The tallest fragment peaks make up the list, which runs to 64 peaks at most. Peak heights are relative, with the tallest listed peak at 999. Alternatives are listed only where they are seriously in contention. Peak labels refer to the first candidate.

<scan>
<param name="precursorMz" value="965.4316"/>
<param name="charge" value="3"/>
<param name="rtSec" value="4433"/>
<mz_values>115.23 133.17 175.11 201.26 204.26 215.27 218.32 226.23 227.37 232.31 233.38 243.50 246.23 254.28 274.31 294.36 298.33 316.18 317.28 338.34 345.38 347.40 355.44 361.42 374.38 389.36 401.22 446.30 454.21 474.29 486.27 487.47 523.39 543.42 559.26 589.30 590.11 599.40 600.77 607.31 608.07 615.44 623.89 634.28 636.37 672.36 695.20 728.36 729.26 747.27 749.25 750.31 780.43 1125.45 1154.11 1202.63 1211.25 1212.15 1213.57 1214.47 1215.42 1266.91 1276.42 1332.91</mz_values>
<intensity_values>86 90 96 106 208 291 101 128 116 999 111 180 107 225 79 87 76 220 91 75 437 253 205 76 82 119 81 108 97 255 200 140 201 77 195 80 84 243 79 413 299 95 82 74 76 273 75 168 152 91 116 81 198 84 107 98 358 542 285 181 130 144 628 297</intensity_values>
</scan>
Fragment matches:
y2 +AK: 218.32
y3 +H: 355.44
y4 +M: 486.27
y5 +L: 599.40
y6 +E: 728.36
y10: 1213.57
y10++: 607.31
y13++ +C[Carbamidomethyl]GE: 780.43
y19++: 1125.45
y21++ +N[Deamidated]G: 1211.25
b2 +AC[Carbamidomethyl]: 232.31
b3 +I: 345.38
b4 +E: 474.29
b5 +N[Deamidated]: 589.30
b7 +GT: 747.27
y2-NH3: 201.26
y3-NH3: 338.34
a2: 204.26
a4: 446.30
y10 M+1: 1214.47
What it could be:
- AC[Carbamidomethyl]IEN[Deamidated]GTSC[Carbamidomethyl]IDIC[Carbamidomethyl]GEPQFLELMHAK (prob. 90%)
Elemental formula: C121H192N32O42S4
Intensity explained: 42%
From protein: Saccharopine dehydrogenase-like oxidoreductase (Sccpdh, Q8R127)

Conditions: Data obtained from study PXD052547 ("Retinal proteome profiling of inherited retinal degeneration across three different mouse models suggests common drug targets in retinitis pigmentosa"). Sample organism: Mus musculus. The digest was prepared with trypsin. Instrument: Orbitrap Fusion Lumos (fragmentation by HCD). Fragment masses are of low resolution, good to about 0.5 m/z.